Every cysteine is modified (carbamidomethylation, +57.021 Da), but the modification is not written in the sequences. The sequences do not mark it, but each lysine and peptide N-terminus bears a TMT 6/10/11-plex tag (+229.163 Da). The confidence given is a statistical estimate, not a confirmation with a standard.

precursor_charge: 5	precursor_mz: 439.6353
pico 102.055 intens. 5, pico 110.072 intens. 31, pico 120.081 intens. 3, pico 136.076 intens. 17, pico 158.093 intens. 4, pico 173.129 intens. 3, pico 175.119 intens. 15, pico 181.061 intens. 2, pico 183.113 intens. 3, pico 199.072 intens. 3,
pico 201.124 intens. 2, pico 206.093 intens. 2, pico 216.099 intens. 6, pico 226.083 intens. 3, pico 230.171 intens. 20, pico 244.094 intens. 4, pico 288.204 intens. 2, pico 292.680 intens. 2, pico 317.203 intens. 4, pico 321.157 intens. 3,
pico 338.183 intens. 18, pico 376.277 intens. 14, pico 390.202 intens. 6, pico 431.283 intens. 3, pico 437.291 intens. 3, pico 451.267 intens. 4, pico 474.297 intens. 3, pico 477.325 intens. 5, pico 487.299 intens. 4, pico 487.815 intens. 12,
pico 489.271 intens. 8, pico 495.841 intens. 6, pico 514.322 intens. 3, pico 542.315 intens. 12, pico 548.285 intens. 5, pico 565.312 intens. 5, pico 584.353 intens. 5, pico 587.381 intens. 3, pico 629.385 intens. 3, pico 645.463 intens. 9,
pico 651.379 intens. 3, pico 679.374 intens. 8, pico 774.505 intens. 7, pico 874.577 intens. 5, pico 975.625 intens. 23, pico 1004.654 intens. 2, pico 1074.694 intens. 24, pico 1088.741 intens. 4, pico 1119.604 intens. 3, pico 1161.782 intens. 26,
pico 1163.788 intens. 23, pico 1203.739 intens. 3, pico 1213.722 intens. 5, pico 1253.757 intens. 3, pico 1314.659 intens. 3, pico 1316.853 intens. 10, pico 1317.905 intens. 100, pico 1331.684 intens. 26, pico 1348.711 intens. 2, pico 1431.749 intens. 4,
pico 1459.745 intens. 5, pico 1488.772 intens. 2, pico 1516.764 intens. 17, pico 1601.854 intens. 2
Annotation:
175.119: y1 +R
338.183: y2 +Y
451.267: y3 +I
565.312: y4 +N
317.203: b1 +S
542.315: b3 +PQ
679.374: b4 +H
1119.604: b7 +FHR
1331.684: b9 +PD
1459.745: b10 +Q
1516.764: b11 +G
158.093: y1-17
321.157: y2-17
548.285: y4-17
1314.659: b9-17
514.322: a3
651.379: a4
1431.749: a10
1488.772: a11
110.072: imm(H)
120.081: imm(F)
136.076: imm(Y)
230.171: intact tag
Best match: SPQHFHRPDQGINIYR
Chance of being right: 99%
Formula: C95[13C]4H149N30[15N]O26 | Calculated monoisotopic mass: 2193.1395 Da | Neutral mass: 2193.140 Da

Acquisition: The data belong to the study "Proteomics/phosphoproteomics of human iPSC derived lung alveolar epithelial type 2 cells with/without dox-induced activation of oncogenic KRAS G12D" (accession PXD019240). The sample was obtained from Homo sapiens. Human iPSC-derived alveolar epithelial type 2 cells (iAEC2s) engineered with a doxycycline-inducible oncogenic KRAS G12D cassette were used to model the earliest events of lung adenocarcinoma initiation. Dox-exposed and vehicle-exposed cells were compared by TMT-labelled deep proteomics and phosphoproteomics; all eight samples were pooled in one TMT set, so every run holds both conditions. Experimental condition: strain: iPSC line with NKX2-1 GFP and SFTPC tdTomato reporters; material: iPSC-derived alveolar epithelial type 2 cells; genotype: doxycycline-inducible KRAS G12D in AAVS1; extract: whole proteome; tmt mix: doxycycline vs vehicle. Digested with trypsin. Measurements were performed with Q Exactive HF-X as the instrument. Note that fragments of known charge are reported as if singly charged.